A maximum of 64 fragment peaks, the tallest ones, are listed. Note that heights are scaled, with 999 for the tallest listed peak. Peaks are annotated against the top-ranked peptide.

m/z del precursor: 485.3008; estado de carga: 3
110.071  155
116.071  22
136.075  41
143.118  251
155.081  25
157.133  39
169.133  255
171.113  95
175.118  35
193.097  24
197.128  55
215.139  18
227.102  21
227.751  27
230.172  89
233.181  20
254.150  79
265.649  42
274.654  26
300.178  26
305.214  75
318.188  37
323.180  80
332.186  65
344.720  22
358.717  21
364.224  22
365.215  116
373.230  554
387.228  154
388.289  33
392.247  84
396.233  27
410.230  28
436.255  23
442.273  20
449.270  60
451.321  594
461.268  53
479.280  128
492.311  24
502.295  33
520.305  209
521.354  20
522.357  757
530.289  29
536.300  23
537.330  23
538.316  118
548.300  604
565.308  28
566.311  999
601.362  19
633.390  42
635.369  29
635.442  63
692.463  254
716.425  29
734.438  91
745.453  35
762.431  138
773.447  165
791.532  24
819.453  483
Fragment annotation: y1+ +K[TMTpro] (451.321), y2+ +A (522.357), y3+ +L (635.442), y4+ +G (692.463), y5+ +V (791.532), b1+ +[TMTpro]-S (392.247), b2+ +S (479.280), b3+ +S (566.311), b5+ +PV (762.431), b6+ +G (819.453), b2-H2O+ (461.268), b3-H2O+ (548.300), a3+ (538.316), a5+ (734.438), int(GL-CO) (143.118), int(PV-CO) (169.133), int(GL) (171.113), int(PV) (197.128), int(PVG) (254.150), tag ion (305.214)
Call: [TMTpro]-SSSPVGLAK[TMTpro]
Confidence: confident
Next best: -
Modifications: a TMTpro tag on the N-terminus and a TMTpro tag on K9
Elemental formula: C52[13C]14H114N12[15N]4O19
Monoisotopic mass: 1452.8797 Da
Matched intensity: 67%
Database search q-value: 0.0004
Observed mass: 1452.881 Da
Order taken from the database: none

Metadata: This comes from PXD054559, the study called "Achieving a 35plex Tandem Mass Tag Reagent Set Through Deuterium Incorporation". The sample comes from Homo sapiens. Recorded for this sample: material: cells. Enzyme: trypsin. Which fragmentation method? HCD.